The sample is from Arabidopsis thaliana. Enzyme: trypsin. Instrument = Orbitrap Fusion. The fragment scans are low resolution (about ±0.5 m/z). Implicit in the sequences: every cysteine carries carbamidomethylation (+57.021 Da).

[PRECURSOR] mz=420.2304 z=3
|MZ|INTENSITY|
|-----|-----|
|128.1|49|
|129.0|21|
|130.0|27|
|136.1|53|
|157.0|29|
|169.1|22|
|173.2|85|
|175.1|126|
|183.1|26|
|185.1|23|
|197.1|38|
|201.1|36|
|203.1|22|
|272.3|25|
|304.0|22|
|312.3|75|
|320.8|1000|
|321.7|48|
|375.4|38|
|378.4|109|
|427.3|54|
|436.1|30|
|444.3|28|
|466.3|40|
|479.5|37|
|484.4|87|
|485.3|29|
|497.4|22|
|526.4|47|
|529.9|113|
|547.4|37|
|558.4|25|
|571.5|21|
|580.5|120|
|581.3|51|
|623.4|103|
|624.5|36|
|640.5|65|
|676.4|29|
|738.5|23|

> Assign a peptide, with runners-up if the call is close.
VTTSDDPVIRR [0.99]

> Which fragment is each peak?
a2	173.2
y1	175.1
b2-H2O	183.1
b2	201.1
y5^2	320.8
y6^2	378.4
y3	444.3
y9^2	529.9
y10^2	580.5
y5-NH3	623.4
y5-NH3+i	624.5
y5	640.5

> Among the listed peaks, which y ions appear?
y1, y3, y5, y6, y9 and y10.

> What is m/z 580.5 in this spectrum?
At m/z 580.5 the ion is y10^2, which denotes the last 10 residues (TTSDDPVIRR), charge 2+.

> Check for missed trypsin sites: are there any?
Yes, 1; the enzyme did not cut after R10.

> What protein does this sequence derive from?
Eukaryotic translation initiation factor 3 subunit D (TIF3D1, P56820), residues 250 to 260 (shared; other genes: 2).